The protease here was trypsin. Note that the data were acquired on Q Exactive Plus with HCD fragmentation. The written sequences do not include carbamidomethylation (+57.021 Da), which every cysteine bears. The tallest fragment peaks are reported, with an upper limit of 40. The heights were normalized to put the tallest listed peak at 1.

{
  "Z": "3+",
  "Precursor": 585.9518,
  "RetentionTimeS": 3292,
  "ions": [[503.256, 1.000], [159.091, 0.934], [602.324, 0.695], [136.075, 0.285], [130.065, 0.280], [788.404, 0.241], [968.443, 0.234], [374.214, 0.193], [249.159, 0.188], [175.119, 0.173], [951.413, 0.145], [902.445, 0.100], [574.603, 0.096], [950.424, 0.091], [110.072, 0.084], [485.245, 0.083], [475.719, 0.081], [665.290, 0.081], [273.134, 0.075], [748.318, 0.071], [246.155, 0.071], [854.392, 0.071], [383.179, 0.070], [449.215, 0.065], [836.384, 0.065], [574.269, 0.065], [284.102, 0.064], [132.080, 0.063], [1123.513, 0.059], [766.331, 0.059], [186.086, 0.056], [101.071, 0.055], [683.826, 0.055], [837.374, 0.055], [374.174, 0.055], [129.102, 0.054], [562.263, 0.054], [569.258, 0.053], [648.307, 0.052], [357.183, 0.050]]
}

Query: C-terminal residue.
R, arginine.

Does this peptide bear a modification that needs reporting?
None.

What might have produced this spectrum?
QSLHTDTANWVEQAR [confident, 99%]

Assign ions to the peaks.
101.071  a1
110.072  imm. H
159.091  imm. W
175.119  y1
186.086  internal AN
246.155  y2
357.183  y3-NH3
374.214  y3
383.179  b7-H2O^2
449.215  b4-NH3
475.719  b9-H2O^2
485.245  y4-H2O
503.256  y4
602.324  y5
665.290  b6-NH3
766.331  b7-NH3
788.404  y6
836.384  b8-H2O
837.374  b8-NH3
854.392  b8
902.445  y7
950.424  b9-H2O
951.413  b9-NH3
968.443  b9